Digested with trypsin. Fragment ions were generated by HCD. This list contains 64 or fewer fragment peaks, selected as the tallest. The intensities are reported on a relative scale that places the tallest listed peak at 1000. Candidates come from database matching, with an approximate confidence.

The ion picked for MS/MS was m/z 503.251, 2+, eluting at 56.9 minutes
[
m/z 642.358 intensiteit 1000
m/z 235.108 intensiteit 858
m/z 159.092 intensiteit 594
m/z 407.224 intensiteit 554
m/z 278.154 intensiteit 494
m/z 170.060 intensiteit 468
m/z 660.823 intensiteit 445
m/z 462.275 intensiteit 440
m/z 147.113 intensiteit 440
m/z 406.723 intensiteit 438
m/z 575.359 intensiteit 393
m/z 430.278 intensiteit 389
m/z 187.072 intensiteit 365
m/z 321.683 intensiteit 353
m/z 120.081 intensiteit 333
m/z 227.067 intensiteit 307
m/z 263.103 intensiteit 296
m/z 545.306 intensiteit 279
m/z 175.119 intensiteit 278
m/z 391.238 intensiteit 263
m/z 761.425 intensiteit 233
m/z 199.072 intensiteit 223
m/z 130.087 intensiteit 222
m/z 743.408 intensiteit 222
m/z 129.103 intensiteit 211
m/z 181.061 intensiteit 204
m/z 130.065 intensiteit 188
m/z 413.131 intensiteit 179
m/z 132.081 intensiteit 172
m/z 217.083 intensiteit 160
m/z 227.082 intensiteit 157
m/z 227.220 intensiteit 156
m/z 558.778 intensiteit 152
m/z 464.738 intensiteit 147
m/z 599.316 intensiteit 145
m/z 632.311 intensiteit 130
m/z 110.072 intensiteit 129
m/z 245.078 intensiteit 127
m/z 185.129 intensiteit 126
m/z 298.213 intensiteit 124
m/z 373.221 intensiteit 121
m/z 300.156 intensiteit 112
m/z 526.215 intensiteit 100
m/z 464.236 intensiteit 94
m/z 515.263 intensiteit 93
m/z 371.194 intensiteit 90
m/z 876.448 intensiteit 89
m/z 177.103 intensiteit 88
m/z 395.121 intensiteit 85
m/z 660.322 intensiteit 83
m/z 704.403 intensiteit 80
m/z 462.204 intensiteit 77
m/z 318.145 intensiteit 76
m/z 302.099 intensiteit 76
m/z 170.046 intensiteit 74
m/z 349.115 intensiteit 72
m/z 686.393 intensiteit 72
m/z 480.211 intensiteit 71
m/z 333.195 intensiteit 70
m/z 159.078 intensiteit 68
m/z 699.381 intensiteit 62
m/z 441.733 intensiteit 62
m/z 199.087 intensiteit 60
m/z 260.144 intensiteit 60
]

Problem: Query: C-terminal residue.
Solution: Lysine, written K.

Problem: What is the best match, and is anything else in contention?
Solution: EDGELALMK (prob. 99%)

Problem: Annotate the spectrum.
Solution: y1-18 129.10 | y1-17 130.09 | y1 147.11 | a2 217.08 | b2-18 227.07 | b2 245.08 | y2-18 260.14 | y2 278.15 | int. LAL 298.21 | int. GEL 300.16 | b3 302.10 | int. GELA 371.19 | y3 391.24 | b4-18 413.13 | y4 462.28 | b5-18 526.22 | y5 575.36 | y6-18 686.39 | y6 704.40 | y7-18 743.41 | y7 761.43 | y8 876.45

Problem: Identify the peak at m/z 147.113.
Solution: Peak at m/z 147.113, assigned y1: the last residue (K), charge 1+.